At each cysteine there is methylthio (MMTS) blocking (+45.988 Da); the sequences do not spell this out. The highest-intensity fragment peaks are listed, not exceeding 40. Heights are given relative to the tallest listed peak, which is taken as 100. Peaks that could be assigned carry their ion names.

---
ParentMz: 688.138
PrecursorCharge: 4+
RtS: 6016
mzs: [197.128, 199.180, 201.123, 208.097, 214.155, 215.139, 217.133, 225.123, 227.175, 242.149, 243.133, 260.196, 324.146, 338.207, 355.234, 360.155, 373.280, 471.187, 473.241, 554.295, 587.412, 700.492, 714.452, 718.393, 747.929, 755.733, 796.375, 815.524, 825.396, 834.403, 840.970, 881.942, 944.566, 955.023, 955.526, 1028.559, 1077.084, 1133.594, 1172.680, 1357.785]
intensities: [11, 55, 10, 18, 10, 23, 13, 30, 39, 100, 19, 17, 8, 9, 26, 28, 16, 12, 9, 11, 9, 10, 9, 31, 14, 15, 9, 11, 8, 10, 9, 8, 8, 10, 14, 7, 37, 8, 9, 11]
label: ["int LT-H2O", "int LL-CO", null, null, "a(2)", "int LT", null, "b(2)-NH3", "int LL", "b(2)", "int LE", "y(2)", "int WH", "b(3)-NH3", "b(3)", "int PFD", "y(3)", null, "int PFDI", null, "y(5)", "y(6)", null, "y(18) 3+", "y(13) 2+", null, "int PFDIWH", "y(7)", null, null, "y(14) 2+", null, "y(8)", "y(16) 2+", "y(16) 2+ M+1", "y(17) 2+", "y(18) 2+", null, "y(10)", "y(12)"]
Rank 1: LQLLEPFDIWHGKDLEDLTILIK
Match probability: 0.99
Formula: C130H205N29O36
Monoisotopic mass: 2748.5102 Da
Intensity explained: 83%
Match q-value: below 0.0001
From protein: Aconitate hydratase, mitochondrial (LOC103510188, A0A3Q0IZI1)
Protein positions: 571-593
Taxon: Diaphorina citri
Order not shown by the fragments: L1-Q2, L4-E5, D8-I9, G12-K13, D14-L15, T19-I20, I22-K23

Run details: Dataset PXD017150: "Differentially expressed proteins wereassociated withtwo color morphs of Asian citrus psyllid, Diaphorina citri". Sample origin: Diaphorina citri. Digestion of the proteins employed trypsin. Mass spectrometer used: Q Exactive.